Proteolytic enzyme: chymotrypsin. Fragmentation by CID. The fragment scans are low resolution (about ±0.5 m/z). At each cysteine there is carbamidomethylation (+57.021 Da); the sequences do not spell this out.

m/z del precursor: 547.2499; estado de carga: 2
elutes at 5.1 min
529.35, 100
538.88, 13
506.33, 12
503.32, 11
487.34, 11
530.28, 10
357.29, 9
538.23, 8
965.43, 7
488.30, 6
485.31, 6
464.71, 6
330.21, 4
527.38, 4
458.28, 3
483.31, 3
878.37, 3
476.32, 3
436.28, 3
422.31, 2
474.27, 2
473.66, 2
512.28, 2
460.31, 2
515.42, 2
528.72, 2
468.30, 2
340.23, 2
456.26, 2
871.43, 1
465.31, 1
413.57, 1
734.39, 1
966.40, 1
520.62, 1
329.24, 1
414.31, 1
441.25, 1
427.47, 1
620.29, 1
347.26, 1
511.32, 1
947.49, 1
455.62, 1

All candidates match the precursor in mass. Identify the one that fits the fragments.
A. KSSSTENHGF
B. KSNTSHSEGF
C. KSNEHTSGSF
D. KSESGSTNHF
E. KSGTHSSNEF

Result: A, KSSSTENHGF. Tally of matched b and y ions: 9 for A, 7 for B, 5 for C, 4 for D and 5 for E.

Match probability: 99%
Fragment ions: y9^2 (483.31); parent-H2O^2 (538.23); y8 (878.37); y9 (965.43); y9+i (966.40)